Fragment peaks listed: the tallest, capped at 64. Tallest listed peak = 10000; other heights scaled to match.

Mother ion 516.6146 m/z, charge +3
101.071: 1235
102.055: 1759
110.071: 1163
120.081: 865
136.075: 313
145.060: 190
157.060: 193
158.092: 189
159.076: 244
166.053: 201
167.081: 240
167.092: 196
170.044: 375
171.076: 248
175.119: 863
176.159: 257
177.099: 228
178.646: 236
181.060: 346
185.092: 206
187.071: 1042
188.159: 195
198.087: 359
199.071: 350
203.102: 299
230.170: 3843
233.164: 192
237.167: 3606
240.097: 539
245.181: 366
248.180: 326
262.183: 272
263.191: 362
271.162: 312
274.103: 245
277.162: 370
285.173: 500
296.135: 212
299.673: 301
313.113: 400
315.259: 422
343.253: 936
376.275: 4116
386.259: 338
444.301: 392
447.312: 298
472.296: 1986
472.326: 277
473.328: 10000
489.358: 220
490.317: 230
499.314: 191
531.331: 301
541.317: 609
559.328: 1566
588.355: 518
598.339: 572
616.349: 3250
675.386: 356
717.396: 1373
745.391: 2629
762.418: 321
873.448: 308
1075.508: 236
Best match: [TMT6plex]-LESGEQSDPK[TMT6plex] [very strong, 99%]
Modified residues: a TMT 6/10/11-plex tag on the N-terminus and a TMT 6/10/11-plex tag on K10
Molecular formula: C60[13C]8H112N14[15N]2O24
Calculated mass: 1546.8244 Da
Mass error: -1.6 ppm
Matched intensity: 76%
Cleavages seen: 9 of 9
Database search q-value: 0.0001
Source protein: Treacle protein (Tcof1, O08784)
Residues: 1261-1270
Protein's organism: Mus musculus
Order not shown by the fragments: none
What each peak is: 101.071 [imm. Q], 102.055 [imm. E], 145.060 [internal SG], 159.076 [internal GE-28], 187.071 [internal GE], 230.170 [cleaved tag], 237.167 [y2^2], 274.103 [internal ESG], 315.259 [a1], 343.253 [b1], 376.275 [y1], 444.301 [a2], 472.296 [b2], 473.328 [y2], 531.331 [a3], 541.317 [b3-18], 559.328 [b3], 588.355 [y3], 598.339 [b4-18], 616.349 [b4], 675.386 [y4], 717.396 [a5], 745.391 [b5], 873.448 [b6], 1075.508 [b8]

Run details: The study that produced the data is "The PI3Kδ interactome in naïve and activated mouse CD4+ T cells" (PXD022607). The sample originates from Mus musculus. The sample: material: CD4+ T cell blasts; extract: streptavidin affinity purification; mixed: p110δ-AviTag vs control pull-down, unstimulated vs TCR-stimulated. Enzyme used for proteolysis: trypsin. Data were collected with HCD fragmentation on Q Exactive Plus.